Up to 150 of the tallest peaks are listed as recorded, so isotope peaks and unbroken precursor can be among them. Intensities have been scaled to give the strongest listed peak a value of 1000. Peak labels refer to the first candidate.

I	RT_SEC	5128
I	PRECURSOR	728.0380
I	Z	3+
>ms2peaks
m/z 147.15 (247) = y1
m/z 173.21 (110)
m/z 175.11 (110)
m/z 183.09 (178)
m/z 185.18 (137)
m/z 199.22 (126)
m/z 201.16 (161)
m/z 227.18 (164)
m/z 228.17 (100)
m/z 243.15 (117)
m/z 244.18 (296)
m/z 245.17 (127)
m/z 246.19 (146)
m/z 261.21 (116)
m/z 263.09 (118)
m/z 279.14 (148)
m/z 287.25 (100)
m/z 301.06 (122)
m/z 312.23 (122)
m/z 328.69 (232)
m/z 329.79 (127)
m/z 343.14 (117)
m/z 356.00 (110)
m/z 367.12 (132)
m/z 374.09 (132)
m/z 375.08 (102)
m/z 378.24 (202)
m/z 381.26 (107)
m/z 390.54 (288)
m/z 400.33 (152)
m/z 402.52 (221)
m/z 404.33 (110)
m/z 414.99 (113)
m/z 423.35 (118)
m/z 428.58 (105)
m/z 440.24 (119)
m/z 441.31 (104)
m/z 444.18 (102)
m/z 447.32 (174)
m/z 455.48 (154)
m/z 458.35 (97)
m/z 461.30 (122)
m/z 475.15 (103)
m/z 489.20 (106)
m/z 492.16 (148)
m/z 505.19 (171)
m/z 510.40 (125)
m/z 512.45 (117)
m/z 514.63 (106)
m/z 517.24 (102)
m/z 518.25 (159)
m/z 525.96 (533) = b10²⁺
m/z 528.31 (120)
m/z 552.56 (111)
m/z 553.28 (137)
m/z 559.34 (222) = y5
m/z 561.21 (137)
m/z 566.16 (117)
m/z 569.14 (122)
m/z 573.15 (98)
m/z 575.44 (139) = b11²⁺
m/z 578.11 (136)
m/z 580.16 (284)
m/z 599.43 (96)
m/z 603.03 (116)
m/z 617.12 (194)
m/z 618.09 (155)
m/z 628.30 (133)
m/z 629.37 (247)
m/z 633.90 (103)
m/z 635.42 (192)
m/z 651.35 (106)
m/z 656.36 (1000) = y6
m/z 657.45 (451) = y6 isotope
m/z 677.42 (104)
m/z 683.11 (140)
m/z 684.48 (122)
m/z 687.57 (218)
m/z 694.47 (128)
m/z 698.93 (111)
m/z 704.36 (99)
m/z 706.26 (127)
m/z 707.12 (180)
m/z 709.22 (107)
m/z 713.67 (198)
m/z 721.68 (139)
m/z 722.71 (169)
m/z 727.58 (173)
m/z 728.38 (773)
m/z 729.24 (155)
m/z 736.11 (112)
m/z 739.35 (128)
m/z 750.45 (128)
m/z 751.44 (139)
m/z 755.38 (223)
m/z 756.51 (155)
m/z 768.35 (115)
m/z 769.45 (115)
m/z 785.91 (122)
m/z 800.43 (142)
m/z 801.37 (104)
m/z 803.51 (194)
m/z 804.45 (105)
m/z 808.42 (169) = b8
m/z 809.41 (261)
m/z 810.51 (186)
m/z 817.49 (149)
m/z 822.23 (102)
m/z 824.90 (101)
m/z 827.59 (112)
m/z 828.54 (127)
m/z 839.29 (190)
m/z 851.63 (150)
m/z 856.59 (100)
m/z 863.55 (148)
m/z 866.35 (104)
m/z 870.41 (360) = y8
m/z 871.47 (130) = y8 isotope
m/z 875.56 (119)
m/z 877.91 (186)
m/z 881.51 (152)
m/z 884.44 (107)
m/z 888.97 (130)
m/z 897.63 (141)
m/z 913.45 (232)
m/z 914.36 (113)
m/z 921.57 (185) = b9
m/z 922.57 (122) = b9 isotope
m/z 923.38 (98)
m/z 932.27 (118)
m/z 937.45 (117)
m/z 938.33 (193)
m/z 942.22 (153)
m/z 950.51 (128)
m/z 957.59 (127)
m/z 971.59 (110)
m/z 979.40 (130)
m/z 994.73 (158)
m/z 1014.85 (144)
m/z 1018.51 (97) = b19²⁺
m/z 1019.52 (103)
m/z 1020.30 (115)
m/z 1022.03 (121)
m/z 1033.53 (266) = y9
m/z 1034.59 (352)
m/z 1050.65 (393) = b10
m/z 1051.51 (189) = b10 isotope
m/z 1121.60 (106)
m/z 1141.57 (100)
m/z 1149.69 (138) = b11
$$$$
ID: GPN[Deamidated]GRDPLLEVYDVPPSVEK
Assignment confidence: 90%
Lower-ranked matches: none found
Mods: deamidation on N3 | Formula: C97H152N24O33 | Protein: Breast cancer anti-estrogen resistance protein 1 (BCAR1, P56945) | Residues: 276-295 | Observed mass: 2181.092 Da | Residues whose order the peaks leave open: G1-L8, D13-V14, P16-E19

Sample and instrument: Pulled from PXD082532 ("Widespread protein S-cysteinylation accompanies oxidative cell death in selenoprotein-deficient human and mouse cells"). Species listed for the study: Homo sapiens and Mus musculus. Conditions of this sample: extract: in-gel tryptic digest. Proteolysis: trypsin. Instrument = Orbitrap Fusion Lumos; fragmentation = HCD. MS2 resolution: low (0.5 m/z tolerance).